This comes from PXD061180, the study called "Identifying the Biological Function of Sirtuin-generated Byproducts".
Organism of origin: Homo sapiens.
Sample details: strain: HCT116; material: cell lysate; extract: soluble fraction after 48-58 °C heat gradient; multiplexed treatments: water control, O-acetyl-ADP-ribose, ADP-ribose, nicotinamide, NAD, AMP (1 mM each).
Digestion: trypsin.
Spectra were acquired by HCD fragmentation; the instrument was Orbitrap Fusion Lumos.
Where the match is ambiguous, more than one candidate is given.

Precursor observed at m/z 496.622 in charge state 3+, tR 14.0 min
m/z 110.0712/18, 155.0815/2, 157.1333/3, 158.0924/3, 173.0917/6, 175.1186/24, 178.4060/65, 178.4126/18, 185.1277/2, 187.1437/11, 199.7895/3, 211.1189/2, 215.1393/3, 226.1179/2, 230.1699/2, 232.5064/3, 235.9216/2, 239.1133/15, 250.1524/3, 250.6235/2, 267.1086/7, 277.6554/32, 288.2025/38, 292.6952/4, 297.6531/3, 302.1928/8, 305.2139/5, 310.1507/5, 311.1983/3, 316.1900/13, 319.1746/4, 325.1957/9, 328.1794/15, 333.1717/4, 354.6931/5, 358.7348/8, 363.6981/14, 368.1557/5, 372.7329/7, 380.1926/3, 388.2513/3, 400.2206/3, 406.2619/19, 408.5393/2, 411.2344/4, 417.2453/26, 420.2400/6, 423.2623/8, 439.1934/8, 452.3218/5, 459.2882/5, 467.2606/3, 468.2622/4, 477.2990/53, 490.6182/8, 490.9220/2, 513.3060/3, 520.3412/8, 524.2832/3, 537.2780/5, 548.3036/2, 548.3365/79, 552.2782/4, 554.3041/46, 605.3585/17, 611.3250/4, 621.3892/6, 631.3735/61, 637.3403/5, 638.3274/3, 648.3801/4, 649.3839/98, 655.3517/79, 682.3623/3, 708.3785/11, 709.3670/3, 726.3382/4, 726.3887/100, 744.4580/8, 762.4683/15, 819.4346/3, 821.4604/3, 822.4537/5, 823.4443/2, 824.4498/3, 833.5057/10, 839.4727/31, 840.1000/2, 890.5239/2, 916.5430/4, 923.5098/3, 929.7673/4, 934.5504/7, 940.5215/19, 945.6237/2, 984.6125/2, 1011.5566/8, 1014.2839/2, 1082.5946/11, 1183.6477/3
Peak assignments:
ion	m/z
y1 +R	175.12
y2 +L	288.20
y3 +E	417.25
y4 +H	554.30
y4^2	277.66
y5 +T	655.35
y5^2	328.18
y6 +A	726.39
y6^2	363.70
y7 +L	839.47
y7^2	420.24
y8 +T	940.52
y9 +A	1011.56
y10 +A	1082.59
b1 +[TMTpro]-T	406.26
b2 +A	477.30
b3 +A	548.34
b4 +T	649.38
b5 +L	762.47
b6 +A	833.51
b7 +T	934.55
y1-17	158.09
y3-17	400.22
y4-17	537.28
y5-18	637.34
y5-17	638.33
y5-18^2	319.17
y6-18	708.38
y6-17	709.37
y6-18^2	354.69
y7-18	821.46
y7-17	822.45
y7-18^2	411.23
b2-18	459.29
b4-18	631.37
b5-18	744.46
b7-18	916.54
a3	520.34
a4	621.39
precursor-18^3	490.62
internal-AT-18	155.08
internal-LA-28	157.13
internal-AT	173.09
internal-LA	185.13
internal-TL-28	187.14
internal-TH-28	211.12
internal-TL	215.14
internal-TH	239.11
internal-HE	267.11
internal-ATH	310.15
internal-THE	368.16
internal-HEL	380.19
internal-ATHE	439.19
Imm-H	110.07
intact tag	305.21
ID: [TMTpro]-TAATLATHELR, firm
Bond coverage: 10 of 10
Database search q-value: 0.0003
Source protein: Leucine-rich repeat-containing protein 47 (LRRC47, Q8N1G4)
Protein's organism: Homo sapiens
Measured neutral mass: 1486.844 Da